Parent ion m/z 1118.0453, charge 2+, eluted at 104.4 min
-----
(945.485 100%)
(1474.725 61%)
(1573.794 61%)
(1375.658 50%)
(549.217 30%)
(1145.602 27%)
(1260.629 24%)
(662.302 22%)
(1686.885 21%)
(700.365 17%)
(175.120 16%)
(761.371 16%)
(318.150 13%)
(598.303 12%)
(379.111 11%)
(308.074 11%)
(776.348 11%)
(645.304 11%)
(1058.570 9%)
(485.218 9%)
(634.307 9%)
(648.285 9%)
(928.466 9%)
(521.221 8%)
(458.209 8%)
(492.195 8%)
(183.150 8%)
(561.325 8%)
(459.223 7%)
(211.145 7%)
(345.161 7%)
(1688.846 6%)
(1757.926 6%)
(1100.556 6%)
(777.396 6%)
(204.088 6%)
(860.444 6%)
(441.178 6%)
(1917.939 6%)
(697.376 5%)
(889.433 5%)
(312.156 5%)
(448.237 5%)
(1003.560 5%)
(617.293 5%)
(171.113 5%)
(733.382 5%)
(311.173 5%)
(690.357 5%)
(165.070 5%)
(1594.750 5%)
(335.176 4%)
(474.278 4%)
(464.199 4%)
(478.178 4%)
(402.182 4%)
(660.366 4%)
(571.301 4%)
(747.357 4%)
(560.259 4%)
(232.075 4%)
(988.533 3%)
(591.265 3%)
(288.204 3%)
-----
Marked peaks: 175.120 y1, 288.204 y2, 448.237 y3, 561.325 y4, 690.357 y5, 777.396 y6, 945.485 y8, 1058.570 y9, 1145.602 y10, 1260.629 y11, 1375.658 y12, 1474.725 y13, 1573.794 y14, 1686.885 y15, 1757.926 y16, 1917.939 y17, 171.113 b2, 318.150 b3, 478.178 b4, 549.217 b5, 662.302 b6, 761.371 b7, 860.444 b8, 928.466 y8-NH3, 485.218 b5-CH4SO, 598.303 b6-CH4SO, 697.376 b7-CH4SO, 521.221 a5, 634.307 a6, 183.150 int. IP-CO, 211.145 int. IP, 232.075 int. C(cam)A, 308.074 int. M(ox)C(cam), 345.161 int. C(cam)AI, 379.111 int. M(ox)C(cam)A, 492.195 int. LM(ox)C(cam)A
Likeliest peptide: GLM(ox)C(cam)AIVVDDSIPASELC(cam)LR
Reliability: 99%
Mods: oxidation on M3, carbamidomethylation on C4 and carbamidomethylation on C18; Mass error: +0.7 ppm; Bond coverage: 17 of 19; Organism: Bombyx mori; Neutral mass: 2234.076 Da; Residues the ladder does not order: G1-L2, P13-A14

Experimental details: The sample originates from Bombyx mori. Experimental condition: material: whole animal; time: pupa, day 3 post-pupation; stage: pupa. Digestion enzyme: trypsin. Spectra from Orbitrap Exploris 480, fragmentation method HCD.